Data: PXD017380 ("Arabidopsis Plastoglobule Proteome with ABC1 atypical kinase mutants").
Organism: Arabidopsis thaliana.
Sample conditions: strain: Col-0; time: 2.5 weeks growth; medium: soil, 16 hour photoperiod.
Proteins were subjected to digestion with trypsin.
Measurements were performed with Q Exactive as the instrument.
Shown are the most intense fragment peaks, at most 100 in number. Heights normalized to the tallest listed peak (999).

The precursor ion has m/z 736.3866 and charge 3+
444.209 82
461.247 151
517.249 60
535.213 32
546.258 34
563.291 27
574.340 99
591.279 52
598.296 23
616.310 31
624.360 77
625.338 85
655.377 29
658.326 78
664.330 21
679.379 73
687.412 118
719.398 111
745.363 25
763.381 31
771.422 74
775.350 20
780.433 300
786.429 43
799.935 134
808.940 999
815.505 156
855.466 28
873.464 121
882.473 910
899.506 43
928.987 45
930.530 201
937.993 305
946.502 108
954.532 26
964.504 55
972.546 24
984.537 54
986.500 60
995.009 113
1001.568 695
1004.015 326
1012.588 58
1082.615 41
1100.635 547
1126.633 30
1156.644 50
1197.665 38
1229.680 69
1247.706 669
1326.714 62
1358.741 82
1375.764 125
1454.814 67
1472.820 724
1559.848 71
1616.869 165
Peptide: SLDQFGSPQFVADKLINAEK (confidence 99%)
PTMs: none
Molecular formula: C99H155N25O32
Matched intensity: 84%
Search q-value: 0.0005
Matched peaks: 444.209 = b4, 591.279 = b5, 624.360 = y11^2, 658.326 = internal-PQFVAD, 679.379 = y12-H2O^2, 687.412 = y6, 771.422 = y14-H2O^2, 780.433 = y14^2, 799.935 = y15-H2O^2, 808.940 = y15^2, 815.505 = y7, 873.464 = y16-H2O^2, 882.473 = y16^2, 930.530 = y8, 937.993 = y17-NH3^2, 946.502 = y17^2, 984.537 = y9-NH3, 995.009 = y18-H2O^2, 1001.568 = y9, 1004.015 = y18^2, 1100.635 = y10, 1247.706 = y11, 1358.741 = y12-NH3, 1375.764 = y12, 1454.814 = y13-H2O, 1472.820 = y13, 1559.848 = y14, 1616.869 = y15